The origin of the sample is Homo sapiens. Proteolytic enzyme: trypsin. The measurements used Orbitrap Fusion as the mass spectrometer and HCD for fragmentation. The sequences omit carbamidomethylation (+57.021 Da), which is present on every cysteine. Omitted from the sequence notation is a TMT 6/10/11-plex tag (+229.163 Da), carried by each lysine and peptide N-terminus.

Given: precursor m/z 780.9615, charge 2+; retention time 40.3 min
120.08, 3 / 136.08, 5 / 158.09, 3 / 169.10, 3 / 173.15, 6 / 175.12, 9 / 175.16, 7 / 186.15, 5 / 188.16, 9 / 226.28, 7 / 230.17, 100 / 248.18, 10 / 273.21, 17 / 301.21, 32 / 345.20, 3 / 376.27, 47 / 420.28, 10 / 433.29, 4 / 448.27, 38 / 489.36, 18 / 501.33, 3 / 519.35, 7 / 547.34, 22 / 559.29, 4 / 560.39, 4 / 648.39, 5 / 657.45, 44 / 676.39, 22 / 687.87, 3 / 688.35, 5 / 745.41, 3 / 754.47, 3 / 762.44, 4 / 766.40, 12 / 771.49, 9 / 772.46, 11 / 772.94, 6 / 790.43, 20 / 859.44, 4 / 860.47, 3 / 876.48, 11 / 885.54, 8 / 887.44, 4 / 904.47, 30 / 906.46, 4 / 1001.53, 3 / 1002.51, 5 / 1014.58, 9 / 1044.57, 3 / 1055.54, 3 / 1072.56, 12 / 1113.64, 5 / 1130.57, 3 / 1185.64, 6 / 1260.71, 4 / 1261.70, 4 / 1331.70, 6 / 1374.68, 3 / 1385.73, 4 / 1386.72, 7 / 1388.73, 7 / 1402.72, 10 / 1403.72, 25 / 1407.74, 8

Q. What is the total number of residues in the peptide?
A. 10 residues long.

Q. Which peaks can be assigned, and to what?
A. 376.27 = y1 +K, 489.36 = y2 +I, 657.45 = y4 +PA, 771.49 = y5 +N, 885.54 = y6 +N, 1014.58 = y7 +E, 1113.64 = y8 +V, 1260.71 = y9 +F, 301.21 = b1 +A, 448.27 = b2 +F, 547.34 = b3 +V, 676.39 = b4 +E, 790.43 = b5 +N, 904.47 = b6 +N, 1001.53 = b7 +P, 1072.56 = b8 +A, 1185.64 = b9 +I, 754.47 = y5-NH3, 887.44 = b6-NH3, 1055.54 = b8-NH3, 273.21 = a1, 420.28 = a2, 519.35 = a3, 648.39 = a4, 762.44 = a5, 876.48 = a6, 1044.57 = a8, 169.10 = internal-PA, 120.08 = immonium F, 230.17 = intact tag

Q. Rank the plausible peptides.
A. AFVENNPAIK (prob. 0.99)

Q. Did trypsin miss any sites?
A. No site was missed.

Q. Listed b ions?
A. b1, b2, b3, b4, b5, b6, b7, b8 and b9.